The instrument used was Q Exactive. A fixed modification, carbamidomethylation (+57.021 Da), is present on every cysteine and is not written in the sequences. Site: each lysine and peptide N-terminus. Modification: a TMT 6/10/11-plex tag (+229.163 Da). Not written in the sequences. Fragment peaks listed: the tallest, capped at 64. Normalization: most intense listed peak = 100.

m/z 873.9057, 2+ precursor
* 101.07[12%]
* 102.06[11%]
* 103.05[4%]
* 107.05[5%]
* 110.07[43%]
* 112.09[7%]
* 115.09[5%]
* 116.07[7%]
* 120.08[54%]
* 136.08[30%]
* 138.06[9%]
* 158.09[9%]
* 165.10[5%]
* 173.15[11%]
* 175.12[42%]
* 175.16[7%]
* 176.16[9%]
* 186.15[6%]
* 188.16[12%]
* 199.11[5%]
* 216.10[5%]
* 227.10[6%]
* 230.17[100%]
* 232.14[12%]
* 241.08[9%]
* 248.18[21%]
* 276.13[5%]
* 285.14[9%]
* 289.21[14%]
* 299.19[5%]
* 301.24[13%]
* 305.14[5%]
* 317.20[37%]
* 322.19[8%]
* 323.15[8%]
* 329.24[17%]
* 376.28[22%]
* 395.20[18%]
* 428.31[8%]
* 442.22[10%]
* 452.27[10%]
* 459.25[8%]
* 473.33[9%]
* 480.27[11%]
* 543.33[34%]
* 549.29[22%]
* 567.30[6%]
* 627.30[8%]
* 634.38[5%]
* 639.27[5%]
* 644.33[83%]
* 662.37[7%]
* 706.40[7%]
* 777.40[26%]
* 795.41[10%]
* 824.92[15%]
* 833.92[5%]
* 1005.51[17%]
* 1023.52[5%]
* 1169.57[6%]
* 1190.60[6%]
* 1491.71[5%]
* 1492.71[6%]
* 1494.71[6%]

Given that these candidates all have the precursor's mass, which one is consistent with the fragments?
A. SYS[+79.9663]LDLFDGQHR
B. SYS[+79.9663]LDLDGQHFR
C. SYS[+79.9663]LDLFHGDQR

(B)
Count of matched b and y ions: 3 for A, 6 for B and 3 for C.

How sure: confident, 99%
Peak annotations: intact tag 230.17, y5 644.33, imm. F 120.08, imm. H 110.07, y1 175.12, b1 317.20, imm. Y 136.08, b5-H3PO4 777.40, b3-H3PO4 549.29, b7-H3PO4 1005.51, precursor-H3PO4²⁺ 824.92, a1 289.21, imm. Q 101.07, b2 480.27, a2 452.27, y3-NH3 442.22, y1-NH3 158.09, internal HF 285.14, y3 459.25, internal GQH 323.15, y2 322.19, y5-NH3 627.30, imm. R-NH3 112.09, b4-H3PO4 662.37, y10-H3PO4 1169.57, b9-H3PO4 1190.60